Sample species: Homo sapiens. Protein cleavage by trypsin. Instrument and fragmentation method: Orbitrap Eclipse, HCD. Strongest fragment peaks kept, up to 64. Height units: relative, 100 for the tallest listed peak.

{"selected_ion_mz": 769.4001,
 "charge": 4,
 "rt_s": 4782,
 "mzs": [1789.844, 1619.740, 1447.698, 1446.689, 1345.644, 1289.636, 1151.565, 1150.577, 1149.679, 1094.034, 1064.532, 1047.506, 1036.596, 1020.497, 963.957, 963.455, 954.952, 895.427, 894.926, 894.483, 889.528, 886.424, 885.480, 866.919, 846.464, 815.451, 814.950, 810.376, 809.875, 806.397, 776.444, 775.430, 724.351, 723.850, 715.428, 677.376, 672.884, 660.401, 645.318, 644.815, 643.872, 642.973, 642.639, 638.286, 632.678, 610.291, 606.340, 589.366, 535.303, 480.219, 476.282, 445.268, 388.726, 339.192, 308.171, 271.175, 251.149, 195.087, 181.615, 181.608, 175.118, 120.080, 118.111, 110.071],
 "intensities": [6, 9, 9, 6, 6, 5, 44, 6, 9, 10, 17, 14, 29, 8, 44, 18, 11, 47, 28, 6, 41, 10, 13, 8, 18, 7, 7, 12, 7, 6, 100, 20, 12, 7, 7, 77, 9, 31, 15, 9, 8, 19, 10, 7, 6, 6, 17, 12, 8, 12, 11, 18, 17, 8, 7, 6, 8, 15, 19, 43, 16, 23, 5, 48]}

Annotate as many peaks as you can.
110.071 (Imm-H), 120.080 (Imm-F), 175.118 (y1), 195.087 (int. HG), 251.149 (int. LH), 271.175 (y2-NH3), 308.171 (int. LHG), 476.282 (y4), 535.303 (b2), 589.366 (y5), 606.340 (b3), 642.639 (y18^3), 642.973 (y18^3+i), 643.872 (b9^2), 644.815 (y11^2), 645.318 (y11^2+i), 660.401 (y6), 677.376 (b4), 723.850 (y13^2), 724.351 (y13^2+i), 775.430 (y7), 776.444 (b5), 809.875 (y15^2), 810.376 (y15^2+i), 814.950 (b13^2), 815.451 (b13^2+i), 846.464 (y8), 889.528 (b6), 894.926 (y17^2), 895.427 (y17^2+i), 963.455 (y18^2), 1036.596 (b7), 1047.506 (y9-NH3), 1064.532 (y9), 1149.679 (b8), 1150.577 (b19^2), 1151.565 (y10), 1345.644 (y12), 1446.689 (y13), 1447.698 (y13+i)

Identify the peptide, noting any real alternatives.
(tmtpro)-ETAAVIFLHGLGDTGHSW(diox)ADALSTIR
How sure: 90%

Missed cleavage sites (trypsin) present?
The peptide contains none.